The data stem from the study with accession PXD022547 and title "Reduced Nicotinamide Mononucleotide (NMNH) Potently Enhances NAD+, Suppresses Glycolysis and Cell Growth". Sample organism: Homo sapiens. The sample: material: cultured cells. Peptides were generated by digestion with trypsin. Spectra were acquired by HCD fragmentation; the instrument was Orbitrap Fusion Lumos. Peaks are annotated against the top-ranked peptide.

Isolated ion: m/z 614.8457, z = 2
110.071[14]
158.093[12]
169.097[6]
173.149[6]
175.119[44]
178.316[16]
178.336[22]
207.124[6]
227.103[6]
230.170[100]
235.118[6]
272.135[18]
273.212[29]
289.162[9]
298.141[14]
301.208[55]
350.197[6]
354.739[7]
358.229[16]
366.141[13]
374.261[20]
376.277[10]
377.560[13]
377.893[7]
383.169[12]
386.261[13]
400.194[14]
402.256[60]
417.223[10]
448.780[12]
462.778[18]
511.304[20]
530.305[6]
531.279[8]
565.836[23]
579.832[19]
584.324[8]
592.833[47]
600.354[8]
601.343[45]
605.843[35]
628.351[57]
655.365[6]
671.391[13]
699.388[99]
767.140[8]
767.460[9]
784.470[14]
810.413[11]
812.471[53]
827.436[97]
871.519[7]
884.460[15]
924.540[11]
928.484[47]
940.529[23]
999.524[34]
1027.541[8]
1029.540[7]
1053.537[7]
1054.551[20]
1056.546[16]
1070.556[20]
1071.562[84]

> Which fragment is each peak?
175.12,y1
289.16,y2
417.22,y3
530.31,y4
601.34,y5
827.44,y7
928.48,y8
301.21,b1
402.26,b2
628.35,b4
699.39,b5
812.47,b6
940.53,b7
158.09,y1-NH3
272.14,y2-NH3
400.19,y3-NH3
810.41,y7-NH3
273.21,a1
374.26,a2
600.35,a4
671.39,a5
605.84,p-H2O 2+
227.10,int. PE
298.14,int. PEA
230.17,whole tag

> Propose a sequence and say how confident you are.
[TMT6plex]-ATPEAIQNR
Confidence: 99%

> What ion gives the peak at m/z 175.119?
The peak at m/z 175.119 is assigned to y1, which represents the last residue (R), charge 1+.